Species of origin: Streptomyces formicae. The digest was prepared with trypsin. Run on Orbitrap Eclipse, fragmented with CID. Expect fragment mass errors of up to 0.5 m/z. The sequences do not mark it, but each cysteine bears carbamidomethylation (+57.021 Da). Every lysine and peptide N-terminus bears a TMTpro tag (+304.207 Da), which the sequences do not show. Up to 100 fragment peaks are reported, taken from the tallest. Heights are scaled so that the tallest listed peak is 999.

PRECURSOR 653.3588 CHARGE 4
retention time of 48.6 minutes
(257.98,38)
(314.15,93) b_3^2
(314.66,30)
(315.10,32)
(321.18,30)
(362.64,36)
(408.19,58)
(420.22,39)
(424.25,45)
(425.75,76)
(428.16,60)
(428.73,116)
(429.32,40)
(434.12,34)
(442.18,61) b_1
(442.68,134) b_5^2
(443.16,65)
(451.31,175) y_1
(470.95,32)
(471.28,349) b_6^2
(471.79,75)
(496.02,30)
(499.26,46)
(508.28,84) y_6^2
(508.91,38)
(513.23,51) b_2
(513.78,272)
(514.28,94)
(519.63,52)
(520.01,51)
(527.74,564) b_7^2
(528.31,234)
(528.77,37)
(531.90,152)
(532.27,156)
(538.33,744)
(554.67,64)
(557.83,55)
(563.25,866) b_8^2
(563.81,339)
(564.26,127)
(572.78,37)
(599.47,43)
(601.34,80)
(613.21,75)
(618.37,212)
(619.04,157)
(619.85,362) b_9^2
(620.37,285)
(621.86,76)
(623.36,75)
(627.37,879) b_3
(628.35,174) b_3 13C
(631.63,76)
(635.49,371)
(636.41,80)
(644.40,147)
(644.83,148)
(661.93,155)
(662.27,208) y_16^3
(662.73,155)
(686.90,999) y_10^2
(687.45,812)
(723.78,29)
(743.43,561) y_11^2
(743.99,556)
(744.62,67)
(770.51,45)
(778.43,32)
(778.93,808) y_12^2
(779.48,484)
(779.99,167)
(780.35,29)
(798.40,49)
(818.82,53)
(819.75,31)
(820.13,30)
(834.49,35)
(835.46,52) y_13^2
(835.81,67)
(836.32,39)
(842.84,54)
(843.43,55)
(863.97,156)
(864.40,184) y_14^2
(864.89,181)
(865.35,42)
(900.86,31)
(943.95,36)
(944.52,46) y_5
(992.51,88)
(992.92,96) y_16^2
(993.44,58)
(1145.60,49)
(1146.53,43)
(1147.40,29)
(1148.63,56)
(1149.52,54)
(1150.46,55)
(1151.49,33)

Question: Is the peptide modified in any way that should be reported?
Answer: No, none.

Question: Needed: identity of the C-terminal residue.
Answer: The residue is lysine (K).

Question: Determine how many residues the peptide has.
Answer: 19 residues long.

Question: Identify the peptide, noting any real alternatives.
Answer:
  HANPCGIAIGSNVAEAHRK (confidence 99%)

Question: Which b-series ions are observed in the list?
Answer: b1, b2, b3, b5, b6, b7, b8 and b9.

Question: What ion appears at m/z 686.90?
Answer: At m/z 686.90: y_10^2, corresponding to the last 10 residues (GSNVAEAHRK), charge 2+.